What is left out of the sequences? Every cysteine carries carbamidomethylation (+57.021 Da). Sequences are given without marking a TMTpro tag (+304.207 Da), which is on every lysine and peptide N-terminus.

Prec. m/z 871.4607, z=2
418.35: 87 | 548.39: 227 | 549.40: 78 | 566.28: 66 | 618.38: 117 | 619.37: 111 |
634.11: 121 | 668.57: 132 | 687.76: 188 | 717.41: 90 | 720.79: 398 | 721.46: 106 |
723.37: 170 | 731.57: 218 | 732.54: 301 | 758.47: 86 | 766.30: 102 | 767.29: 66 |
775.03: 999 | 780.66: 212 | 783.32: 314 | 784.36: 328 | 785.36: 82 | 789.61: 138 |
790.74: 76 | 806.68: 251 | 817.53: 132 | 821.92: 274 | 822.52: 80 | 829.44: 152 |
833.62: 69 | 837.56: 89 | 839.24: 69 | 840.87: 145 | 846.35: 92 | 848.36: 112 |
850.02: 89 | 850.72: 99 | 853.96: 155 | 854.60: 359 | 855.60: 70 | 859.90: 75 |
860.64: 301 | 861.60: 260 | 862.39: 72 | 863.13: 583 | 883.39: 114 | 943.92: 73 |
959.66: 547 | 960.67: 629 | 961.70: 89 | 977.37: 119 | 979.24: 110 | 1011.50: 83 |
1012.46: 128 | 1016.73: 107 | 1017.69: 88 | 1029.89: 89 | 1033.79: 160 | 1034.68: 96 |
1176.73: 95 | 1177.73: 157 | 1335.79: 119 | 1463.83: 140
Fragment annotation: [(566.28, "y6"), (783.32, "y8 +GC"), (1011.50, "y10 +EV"), (418.35, "b1 +L"), (618.38, "b3 +SL"), (731.57, "b4 +L"), (860.64, "b5 +E"), (959.66, "b6 +V"), (1016.73, "b7 +G"), (1176.73, "b8 +C"), (548.39, "y6-18"), (766.30, "y8-17"), (767.29, "y8-17+i"), (1017.69, "b7+i")]
Potential peptides: {"LSLLEVGCGTGANF": "99%"}
PTMs: only the fixed ones | Monoisotopic mass: 1740.9041 Da | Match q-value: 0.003 | From protein: Thiol methyltransferase 1A (Tmt1a, Q3KRE2) | Precursor neutral mass: 1740.907 Da | Peptide ends: one end was not made by the enzyme | Residues the ladder does not order: S2-L3, G9-F14

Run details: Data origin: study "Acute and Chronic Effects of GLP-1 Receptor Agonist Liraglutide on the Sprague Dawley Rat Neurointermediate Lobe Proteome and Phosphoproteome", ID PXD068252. Sample from Rattus norvegicus. The sample: material: neurointermediate lobe of pituitary; strain: Sprague Dawley; fraction: 12. For digestion, trypsin was used. The measurements used Orbitrap Fusion Lumos as the mass spectrometer and CID for fragmentation. The fragment scans are low resolution (about ±0.5 m/z).